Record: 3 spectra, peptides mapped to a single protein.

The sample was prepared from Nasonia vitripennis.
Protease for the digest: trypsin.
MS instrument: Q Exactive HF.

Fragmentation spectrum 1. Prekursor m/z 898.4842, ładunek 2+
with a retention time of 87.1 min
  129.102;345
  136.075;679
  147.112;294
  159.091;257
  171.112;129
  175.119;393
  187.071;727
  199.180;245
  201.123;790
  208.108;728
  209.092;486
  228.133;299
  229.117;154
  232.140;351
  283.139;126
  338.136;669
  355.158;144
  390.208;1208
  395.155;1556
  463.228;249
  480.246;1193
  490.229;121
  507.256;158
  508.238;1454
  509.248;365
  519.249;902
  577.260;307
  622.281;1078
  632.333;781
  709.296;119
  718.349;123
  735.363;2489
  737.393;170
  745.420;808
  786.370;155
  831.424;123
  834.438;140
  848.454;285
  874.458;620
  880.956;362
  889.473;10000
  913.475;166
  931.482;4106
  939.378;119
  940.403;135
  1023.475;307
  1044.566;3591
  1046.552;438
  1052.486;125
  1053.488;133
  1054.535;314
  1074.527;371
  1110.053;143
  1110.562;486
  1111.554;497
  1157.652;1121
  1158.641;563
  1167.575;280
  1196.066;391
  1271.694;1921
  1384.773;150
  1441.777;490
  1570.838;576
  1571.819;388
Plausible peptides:
1. QPEGLNILGELIEGTGR, probability 99%
What each peak is: {"889.473": "prec-18^2+", "931.482": "y9", "1044.566": "y10", "735.363": "b7-17", "1271.694": "y12", "395.155": "b4-17", "508.238": "b5-17", "390.208": "y4", "1157.652": "y11", "622.281": "b6-17", "519.249": "y5", "745.420": "y7", "632.333": "y6", "208.108": "b2-18", "187.071": "int EG", "338.136": "b3-17", "874.458": "y8", "1570.838": "y15", "1441.777": "y14", "209.092": "b2-17", "175.119": "y1", "232.140": "y2", "228.133": "int LN", "848.454": "b8-17", "913.475": "y9-18", "507.256": "b5-18", "1384.773": "y13", "355.158": "b3", "834.438": "y16^2+", "171.112": "int GL"}

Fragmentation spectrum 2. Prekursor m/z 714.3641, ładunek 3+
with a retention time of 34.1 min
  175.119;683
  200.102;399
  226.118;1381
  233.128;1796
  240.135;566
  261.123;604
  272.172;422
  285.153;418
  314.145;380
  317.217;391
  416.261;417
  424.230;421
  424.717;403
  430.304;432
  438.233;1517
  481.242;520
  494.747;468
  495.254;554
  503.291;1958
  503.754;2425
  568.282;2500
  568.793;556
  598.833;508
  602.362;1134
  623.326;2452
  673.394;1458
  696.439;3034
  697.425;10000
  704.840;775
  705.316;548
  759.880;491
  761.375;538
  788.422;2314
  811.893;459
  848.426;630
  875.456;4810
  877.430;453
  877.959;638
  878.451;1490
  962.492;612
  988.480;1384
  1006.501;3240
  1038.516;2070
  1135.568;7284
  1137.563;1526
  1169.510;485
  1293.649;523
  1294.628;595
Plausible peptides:
1. KTGHAQPQGTPYSDAVSQLR, probability 99%
What each peak is: {"1135.568": "y10", "875.456": "y8", "1006.501": "b10", "568.282": "y10^2+", "623.326": "b6", "503.754": "b10^2+", "788.422": "y7", "1038.516": "y9", "503.291": "y4", "233.128": "int PY-28", "438.233": "y8^2+", "673.394": "y6", "988.480": "b10-18", "226.118": "int QP", "602.362": "y5", "175.119": "y1", "848.426": "b8", "261.123": "int PY", "1293.649": "y12", "481.242": "int PQGTP", "759.880": "y14^2+", "494.747": "b10-18^2+", "424.230": "b4", "416.261": "y3", "424.717": "b8^2+", "200.102": "int AQ"}

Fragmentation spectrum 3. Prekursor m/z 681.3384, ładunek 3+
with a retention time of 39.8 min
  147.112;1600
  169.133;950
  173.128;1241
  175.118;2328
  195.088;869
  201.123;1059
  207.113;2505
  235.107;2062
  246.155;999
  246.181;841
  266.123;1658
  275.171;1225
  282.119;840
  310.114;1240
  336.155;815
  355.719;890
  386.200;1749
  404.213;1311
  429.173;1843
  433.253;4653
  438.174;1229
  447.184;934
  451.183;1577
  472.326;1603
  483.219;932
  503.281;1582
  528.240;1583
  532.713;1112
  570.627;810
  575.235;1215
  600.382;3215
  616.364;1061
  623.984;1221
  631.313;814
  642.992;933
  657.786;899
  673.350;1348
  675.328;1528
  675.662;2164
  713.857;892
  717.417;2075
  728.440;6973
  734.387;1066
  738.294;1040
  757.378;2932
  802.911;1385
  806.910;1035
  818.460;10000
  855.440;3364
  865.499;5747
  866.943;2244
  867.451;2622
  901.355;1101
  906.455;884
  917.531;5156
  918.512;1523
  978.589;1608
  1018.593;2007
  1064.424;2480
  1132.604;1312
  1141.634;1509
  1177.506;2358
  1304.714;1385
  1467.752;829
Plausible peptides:
1. N[Deamidated]GHGAHYYYIHQQLLAR, probability 95%
What each peak is: {"728.440": "y6", "865.499": "y7", "433.253": "y7^2+", "600.382": "y5", "867.451": "y14^2+ M+1", "1064.424": "b9", "1177.506": "b10", "175.118": "y1", "866.943": "y14^2+", "675.662": "prec-17^3+", "266.123": "int HQ", "978.589": "y8", "472.326": "y4", "451.183": "b8^2+", "675.328": "prec-18^3+", "1141.634": "y9", "802.911": "y12^2+", "1304.714": "y10", "310.114": "b3", "438.174": "b5", "623.984": "y15^3+", "575.235": "b6", "532.713": "b9^2+", "901.355": "b8", "734.387": "y11^2+", "738.294": "b7", "246.155": "y2", "642.992": "y16^3+", "657.786": "b11^2+", "195.088": "int GH", "282.119": "a3", "1467.752": "y11"}

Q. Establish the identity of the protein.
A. Uncharacterized protein (A0A7M7G0T6).

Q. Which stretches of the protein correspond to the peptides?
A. KTGHAQPQGTPYSDAVSQLR (88-107), NGHGAHYYYIHQQLLAR (260-276), QPEGLNILGELIEGTGR (365-381).

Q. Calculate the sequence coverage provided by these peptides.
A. The peptides include 54 of the 877 residues of the protein (6%).